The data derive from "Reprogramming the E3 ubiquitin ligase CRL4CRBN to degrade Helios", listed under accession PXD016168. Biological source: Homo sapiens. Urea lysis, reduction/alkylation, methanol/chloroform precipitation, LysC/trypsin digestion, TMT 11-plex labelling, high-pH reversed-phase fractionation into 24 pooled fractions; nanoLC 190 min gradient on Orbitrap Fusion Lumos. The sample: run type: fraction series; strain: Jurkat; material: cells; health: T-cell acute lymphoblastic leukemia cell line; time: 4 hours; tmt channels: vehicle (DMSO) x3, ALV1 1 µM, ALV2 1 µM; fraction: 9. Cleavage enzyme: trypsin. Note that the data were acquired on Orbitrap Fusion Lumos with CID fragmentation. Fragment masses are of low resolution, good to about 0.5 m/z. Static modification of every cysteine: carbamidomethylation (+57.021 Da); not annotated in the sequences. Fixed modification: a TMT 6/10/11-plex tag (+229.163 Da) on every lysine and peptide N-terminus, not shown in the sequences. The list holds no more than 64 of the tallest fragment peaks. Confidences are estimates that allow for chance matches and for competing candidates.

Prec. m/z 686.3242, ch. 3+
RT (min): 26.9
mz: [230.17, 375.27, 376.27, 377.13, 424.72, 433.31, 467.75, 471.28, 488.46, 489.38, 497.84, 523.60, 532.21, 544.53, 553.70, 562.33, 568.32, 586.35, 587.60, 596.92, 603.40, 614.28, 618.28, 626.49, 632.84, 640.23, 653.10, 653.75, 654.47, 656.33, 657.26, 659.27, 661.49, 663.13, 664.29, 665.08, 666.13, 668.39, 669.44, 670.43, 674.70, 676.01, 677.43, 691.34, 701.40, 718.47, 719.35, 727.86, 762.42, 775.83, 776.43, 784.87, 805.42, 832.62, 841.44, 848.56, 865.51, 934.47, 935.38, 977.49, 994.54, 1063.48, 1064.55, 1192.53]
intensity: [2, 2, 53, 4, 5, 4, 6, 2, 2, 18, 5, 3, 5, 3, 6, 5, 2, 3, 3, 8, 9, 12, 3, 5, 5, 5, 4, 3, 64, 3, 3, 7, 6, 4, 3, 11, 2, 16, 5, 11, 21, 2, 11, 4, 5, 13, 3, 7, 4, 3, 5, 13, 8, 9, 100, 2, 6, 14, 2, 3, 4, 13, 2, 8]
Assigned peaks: [(376.27, "y1"), (489.38, "y2"), (603.40, "y3"), (718.47, "y4"), (865.51, "y5"), (433.31, "y5²⁺"), (994.54, "y6"), (497.84, "y6²⁺"), (691.34, "b4"), (805.42, "b5"), (934.47, "b6"), (467.75, "b6²⁺"), (1063.48, "b7"), (532.21, "b7²⁺"), (1192.53, "b8"), (596.92, "b8²⁺"), (670.43, "b9²⁺"), (727.86, "b10²⁺"), (784.87, "b11²⁺"), (841.44, "b12²⁺"), (701.40, "y4-NH3"), (977.49, "y6-NH3"), (832.62, "b12-H2O²⁺"), (377.13, "y1 13C"), (719.35, "y4 13C"), (935.38, "b6 13C"), (1064.55, "b7 13C")]
Leading candidate: ATCENEEEM[Oxidation]DNLK
Est. probability: 99%
Precursor mass error: +0.6 ppm
Intensity explained: 58%
Backbone bonds with an ion: 9 of 12
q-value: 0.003
From protein: Integrin alpha-4 (ITGA4, P13612)
Location: 748-760
Order not shown by the fragments: A1-E4